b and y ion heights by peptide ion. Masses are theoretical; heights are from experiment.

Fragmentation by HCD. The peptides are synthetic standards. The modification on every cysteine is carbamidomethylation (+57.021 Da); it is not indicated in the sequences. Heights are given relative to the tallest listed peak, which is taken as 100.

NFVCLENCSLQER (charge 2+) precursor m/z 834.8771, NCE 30
175.119 13 y1
262.119 62 b2
304.162 11 y2
361.187 53 b3
432.220 15 y3
521.218 7 b4
545.304 8 y4
632.336 18 y5
634.302 2 b5
654.787 5 y10 2+
704.321 2 y11 2+
763.344 2 b6
792.367 20 y6
906.410 52 y7
1035.452 64 y8
1148.536 50 y9
1308.567 100 y10
1407.635 29 y11

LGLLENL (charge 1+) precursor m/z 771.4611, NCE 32
132.102 6 y1
171.113 11 b2
246.145 21 y2
284.197 100 b3
375.187 10 y3
397.281 15 b4
488.271 5 y4
526.324 11 b5
640.366 8 b6

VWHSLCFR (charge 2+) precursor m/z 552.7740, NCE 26
175.119 2 y1
286.155 10 b2
410.200 100 y6 2+
423.214 19 b3
482.218 5 y3
503.240 23 y7 2+
510.246 3 b4
595.302 10 y4
682.334 42 y5
819.393 46 y6

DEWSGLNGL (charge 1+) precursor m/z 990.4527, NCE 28
245.077 39 b2
303.166 52 y3
431.156 100 b3
473.272 25 y5
518.188 45 b4
560.304 46 y6
575.210 74 b5
688.294 84 b6
746.383 35 y7
802.337 25 b7
859.358 43 b8

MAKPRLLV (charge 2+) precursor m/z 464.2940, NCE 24
118.086 3 y1
203.085 11 b2
231.170 2 y2
331.180 5 b3
349.213 1 b6 2+
363.255 37 y6 2+
398.774 15 y7 2+
405.755 23 b7 2+
500.355 2 y4
597.408 100 y5
697.418 2 b6
725.503 24 y6
796.540 21 y7
810.502 4 b7

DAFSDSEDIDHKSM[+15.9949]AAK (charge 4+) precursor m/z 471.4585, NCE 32
147.113 57 y1
187.071 79 b2
218.150 17 y2
289.187 12 y3
334.140 5 b3
394.708 48 y7 2+
449.878 5 y12 3+
452.221 31 y8 2+
508.763 21 y9 2+
523.254 38 y5
566.277 55 y10 2+
630.798 38 y11 2+
651.349 29 y6
674.314 100 y12 2+
731.828 67 y13 2+
775.344 76 y14 2+
788.408 24 y7
903.435 21 y8

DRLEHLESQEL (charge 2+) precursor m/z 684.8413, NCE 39
132.102 20 y1
261.145 3 y2
272.135 12 b2
326.164 81 b5 2+
382.706 27 b6 2+
385.219 5 b3
447.227 53 b7 2+
490.743 20 b8 2+
514.262 58 b4
554.773 5 b9 2+
619.294 2 b10 2+
651.321 100 b5
764.405 16 b6
893.448 17 b7
980.480 5 b8
1108.538 3 b9

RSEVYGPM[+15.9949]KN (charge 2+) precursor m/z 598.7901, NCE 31
133.061 16 y1
261.156 48 y2
346.672 12 b6 2+
373.183 32 b3
395.198 16 b7 2+
468.716 12 b8 2+
472.251 40 b4
505.244 12 y4
532.763 20 b9 2+
562.265 24 y5
635.315 76 b5
692.336 92 b6
725.329 12 y6
936.424 100 b8
1064.519 8 b9

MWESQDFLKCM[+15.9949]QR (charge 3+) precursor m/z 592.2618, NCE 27
175.119 2 y1
318.127 19 b2
369.673 2 y5 2+
426.215 1 y6 2+
447.170 3 b3
450.213 1 y3
499.749 4 y7 2+
557.263 3 y8 2+
610.244 7 y4
621.292 4 y9 2+
664.808 36 y10 2+
729.329 100 y11 2+
738.339 5 y5
822.369 57 y12 2+
851.423 3 y6
998.491 2 y7
1113.518 1 y8

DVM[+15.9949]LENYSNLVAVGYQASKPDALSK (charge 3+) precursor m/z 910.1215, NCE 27
147.113 4 y1
215.103 20 b2
234.145 10 y2
347.229 4 y3
362.138 100 b3
418.266 11 y4
475.222 22 b4
604.265 16 b5
604.320 2 y11 2+
630.346 26 y6
632.830 17 y12 2+
682.364 10 y13 2+
717.883 18 y14 2+
718.308 3 b6
758.441 5 y7
767.417 13 y15 2+
823.959 11 y16 2+
845.473 7 y8
880.981 13 y17 2+
881.371 8 b7
916.510 14 y9
924.497 51 y18 2+
1006.028 31 y19 2+
1044.568 5 y10
1063.050 53 y20 2+
1127.571 47 y21 2+
1184.113 40 y22 2+
1191.568 2 b22 2+
1195.530 3 b10
1207.632 7 y11
1257.631 8 y23 2+
1264.653 39 y12
1363.722 13 y13
1434.759 25 y14
1533.827 7 y15
1646.911 2 y16

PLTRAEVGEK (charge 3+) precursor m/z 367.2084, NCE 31
147.113 62 y1
211.144 9 b2
234.650 2 b4 2+
270.169 2 b5 2+
276.155 8 y2
333.177 23 y3
334.690 22 b6 2+
384.224 3 b7 2+
394.717 2 y7 2+
412.735 3 b8 2+
432.245 16 y4
445.241 60 y8 2+
477.256 1 b9 2+
501.783 100 y9 2+
539.330 1 b5
561.288 2 y5
632.325 8 y6
668.373 26 b6
767.441 3 b7
788.426 1 y7
824.462 20 b8
889.474 3 y8

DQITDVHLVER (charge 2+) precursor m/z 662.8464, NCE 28
175.119 9 y1
244.093 100 b2
304.162 8 y2
327.190 2 y5 2+
357.177 14 b3
376.724 3 y6 2+
403.230 10 y3
434.238 2 y7 2+
458.225 6 b4
484.762 19 y8 2+
516.314 14 y4
541.304 33 y9 2+
573.251 5 b5
605.333 6 y10 2+
653.373 37 y5
672.320 5 b6
752.441 22 y6
809.379 6 b7
867.468 33 y7
922.463 7 b8
968.516 90 y8
1021.531 4 b9
1081.600 39 y9
1150.574 3 b10